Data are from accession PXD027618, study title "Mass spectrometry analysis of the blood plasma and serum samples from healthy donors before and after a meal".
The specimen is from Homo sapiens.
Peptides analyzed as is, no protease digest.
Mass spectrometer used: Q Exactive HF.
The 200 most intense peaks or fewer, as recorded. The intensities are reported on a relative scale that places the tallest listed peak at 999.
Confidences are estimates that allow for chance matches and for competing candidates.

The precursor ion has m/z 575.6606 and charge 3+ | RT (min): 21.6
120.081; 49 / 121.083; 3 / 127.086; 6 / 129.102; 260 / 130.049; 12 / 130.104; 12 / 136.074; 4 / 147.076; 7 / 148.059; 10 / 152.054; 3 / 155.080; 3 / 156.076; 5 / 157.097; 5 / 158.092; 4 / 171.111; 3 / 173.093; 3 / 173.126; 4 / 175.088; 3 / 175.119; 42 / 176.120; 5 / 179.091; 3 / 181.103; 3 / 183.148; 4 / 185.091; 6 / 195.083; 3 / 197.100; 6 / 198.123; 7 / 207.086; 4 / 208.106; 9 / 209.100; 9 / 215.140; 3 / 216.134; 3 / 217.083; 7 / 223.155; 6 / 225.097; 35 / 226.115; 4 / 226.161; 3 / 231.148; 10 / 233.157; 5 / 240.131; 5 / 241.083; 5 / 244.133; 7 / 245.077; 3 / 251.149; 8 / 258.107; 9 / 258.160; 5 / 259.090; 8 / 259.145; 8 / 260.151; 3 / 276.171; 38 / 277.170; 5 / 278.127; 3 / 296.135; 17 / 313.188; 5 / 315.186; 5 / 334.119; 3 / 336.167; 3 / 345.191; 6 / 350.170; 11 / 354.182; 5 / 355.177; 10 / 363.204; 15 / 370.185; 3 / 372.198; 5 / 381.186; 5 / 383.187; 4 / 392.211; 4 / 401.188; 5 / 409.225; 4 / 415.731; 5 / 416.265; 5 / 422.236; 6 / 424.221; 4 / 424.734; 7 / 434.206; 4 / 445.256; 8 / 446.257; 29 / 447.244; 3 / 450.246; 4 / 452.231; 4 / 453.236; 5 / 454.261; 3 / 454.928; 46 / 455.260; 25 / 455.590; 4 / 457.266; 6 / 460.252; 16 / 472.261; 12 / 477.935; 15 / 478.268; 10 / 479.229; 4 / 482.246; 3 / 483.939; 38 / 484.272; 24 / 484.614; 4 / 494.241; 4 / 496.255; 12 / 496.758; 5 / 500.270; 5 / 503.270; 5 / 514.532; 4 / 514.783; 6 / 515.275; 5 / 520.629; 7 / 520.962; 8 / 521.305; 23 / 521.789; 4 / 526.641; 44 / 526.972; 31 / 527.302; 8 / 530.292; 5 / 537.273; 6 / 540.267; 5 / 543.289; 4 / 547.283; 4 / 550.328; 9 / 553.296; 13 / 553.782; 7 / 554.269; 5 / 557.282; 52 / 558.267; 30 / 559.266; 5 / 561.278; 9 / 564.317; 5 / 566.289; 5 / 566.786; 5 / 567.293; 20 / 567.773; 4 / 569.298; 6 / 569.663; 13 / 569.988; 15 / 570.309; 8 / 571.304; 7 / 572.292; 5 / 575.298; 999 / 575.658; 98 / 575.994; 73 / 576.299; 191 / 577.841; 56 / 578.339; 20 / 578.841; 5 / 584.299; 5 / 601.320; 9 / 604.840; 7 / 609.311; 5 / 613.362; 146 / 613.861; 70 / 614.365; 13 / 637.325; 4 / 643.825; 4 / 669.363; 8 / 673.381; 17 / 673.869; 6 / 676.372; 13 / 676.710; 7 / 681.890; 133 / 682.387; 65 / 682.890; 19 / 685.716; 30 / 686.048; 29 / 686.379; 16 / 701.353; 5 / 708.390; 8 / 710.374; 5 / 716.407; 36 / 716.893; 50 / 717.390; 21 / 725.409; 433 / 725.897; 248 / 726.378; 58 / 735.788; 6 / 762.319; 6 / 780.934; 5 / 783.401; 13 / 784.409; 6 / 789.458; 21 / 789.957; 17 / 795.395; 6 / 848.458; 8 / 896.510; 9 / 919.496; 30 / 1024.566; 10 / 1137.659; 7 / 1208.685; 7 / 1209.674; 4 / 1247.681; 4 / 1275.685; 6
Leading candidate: FKSHALQLNNRQIR
Probability: 99%
Mods: none
Chemical formula: C75H125N27O20
Bonds covered: 9 of 13
Measured neutral mass: 1723.960 Da
Order not fixed by the main ion series: L8-R11, Q12-I13
Fragment ions: y(1) 175.119, y(3) 416.265, y(7)++ 457.266, y(8)++ 521.305, y(9)++ 577.841, y(10)++ 613.362, y(11)++ 681.890, y(11)+++ 454.928, y(12)++ 725.409, y(12)+++ 483.939, y(13)++ 789.458, y(13)+++ 526.641, b(2) 276.171, b(3) 363.204, b(4) 500.270, b(5) 571.304, y(1)-NH3 158.092, y(6)-NH3++ 392.211, y(7)-NH3 896.510, y(8)-NH3 1024.566, y(9)-NH3 1137.659, y(10)-NH3 1208.685, y(10)-NH3++ 604.840, y(11)-NH3++ 673.381, y(12)-H2O++ 716.407, y(12)-NH3++ 716.893, y(13)-NH3++ 780.934, b(2)-H2O 258.160, b(2)-NH3 259.145, b(3)-H2O 345.191, b(4)-H2O 482.246, b(5)-H2O 553.296, b(5)-NH3 554.269, b(8)-H2O++ 454.261, b(12)-H2O++ 710.374, p-H2O+++ 569.663, p-NH3+++ 569.988, internal KS-H2O 198.123, internal SH-H2O 207.086, internal KS 216.134, internal SH 225.097, internal SHA-H2O 278.127, internal SHA 296.135, internal ALQ 313.188, internal HALQ 450.246, imm(F) 120.081, imm(F) iso1 121.083, y(1) iso1 176.120, b(2)-NH3 iso1 260.151, y(11)+++ iso1 455.260, y(12)+++ iso1 484.272, y(13)+++ iso1 526.972, y(13)+++ iso2 527.302, y(9)++ iso1 578.339, y(9)++ iso2 578.841, y(10)++ iso1 613.861, y(10)++ iso2 614.365, y(11)++ iso1 682.387, y(11)++ iso2 682.890, y(12)-NH3++ iso1 717.390, y(13)++ iso1 789.957